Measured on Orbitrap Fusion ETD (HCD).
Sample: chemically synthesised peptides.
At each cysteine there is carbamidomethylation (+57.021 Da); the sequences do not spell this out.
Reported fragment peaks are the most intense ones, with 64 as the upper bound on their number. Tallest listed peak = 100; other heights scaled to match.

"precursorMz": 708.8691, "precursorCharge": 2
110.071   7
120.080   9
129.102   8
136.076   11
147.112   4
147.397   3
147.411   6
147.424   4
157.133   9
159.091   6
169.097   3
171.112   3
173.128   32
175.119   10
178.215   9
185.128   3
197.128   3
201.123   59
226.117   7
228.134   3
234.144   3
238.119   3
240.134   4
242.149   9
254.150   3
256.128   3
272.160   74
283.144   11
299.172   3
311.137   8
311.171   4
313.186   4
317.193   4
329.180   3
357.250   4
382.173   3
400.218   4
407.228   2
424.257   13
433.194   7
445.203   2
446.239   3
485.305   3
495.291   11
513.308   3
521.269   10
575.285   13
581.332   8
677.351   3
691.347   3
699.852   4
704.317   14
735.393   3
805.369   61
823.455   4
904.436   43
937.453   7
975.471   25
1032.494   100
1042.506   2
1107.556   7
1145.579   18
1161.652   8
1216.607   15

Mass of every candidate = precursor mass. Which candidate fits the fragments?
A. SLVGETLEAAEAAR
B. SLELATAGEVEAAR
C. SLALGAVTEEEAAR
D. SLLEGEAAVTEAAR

The peptide is SLALGAVTEEEAAR (C). b and y ions matched: 5 for A, 5 for B, 13 for C and 5 for D.

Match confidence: 0.99
Interpreted peaks:
m/z 157.133: LA-CO internal
m/z 171.112: LG internal
m/z 173.128: a2
m/z 175.119: y1
m/z 185.128: LA internal
m/z 201.123: b2
m/z 228.134: GAV internal
m/z 242.149: ALG internal
m/z 254.150: b3-H2O
m/z 272.160: b3
m/z 313.186: ALGA internal
m/z 317.193: y3
m/z 329.180: GAVT internal
m/z 424.257: b5-H2O
m/z 446.239: y4
m/z 485.305: a6
m/z 495.291: b6-H2O
m/z 513.308: b6
m/z 704.317: y6
m/z 805.369: y7
m/z 904.436: y8
m/z 975.471: y9
m/z 1032.494: y10
m/z 1145.579: y11
m/z 1216.607: y12